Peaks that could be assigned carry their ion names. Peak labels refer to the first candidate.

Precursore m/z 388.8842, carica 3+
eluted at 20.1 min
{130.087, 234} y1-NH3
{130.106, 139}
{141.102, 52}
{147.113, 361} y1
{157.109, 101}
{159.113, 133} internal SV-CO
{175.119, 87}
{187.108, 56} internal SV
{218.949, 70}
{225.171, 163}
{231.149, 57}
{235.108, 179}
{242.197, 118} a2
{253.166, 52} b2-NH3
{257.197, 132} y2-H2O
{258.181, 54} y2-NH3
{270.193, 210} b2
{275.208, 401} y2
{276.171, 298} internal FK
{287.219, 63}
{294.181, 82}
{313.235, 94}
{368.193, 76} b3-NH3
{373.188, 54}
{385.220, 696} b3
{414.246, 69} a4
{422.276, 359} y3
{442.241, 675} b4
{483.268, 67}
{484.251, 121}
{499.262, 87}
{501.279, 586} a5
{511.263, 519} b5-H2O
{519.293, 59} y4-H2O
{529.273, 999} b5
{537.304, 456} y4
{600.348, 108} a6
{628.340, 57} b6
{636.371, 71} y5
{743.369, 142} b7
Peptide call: RLDGSVDFKK - 0.99
PTMs: none | Calculated mass: 1163.6299 Da | Matched intensity: 83% | Bond coverage: 8 of 9 | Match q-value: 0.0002 | Protein: Fibrinogen gamma chain (FGG, F6W2Y1) | Protein positions: 230-239 | Measured neutral mass: 1163.631 Da

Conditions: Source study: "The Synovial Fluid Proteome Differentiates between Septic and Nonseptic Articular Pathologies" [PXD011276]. Sampled organism(s): Equus caballus. Proteins were subjected to digestion with trypsin. Note that the instrument was Q Exactive.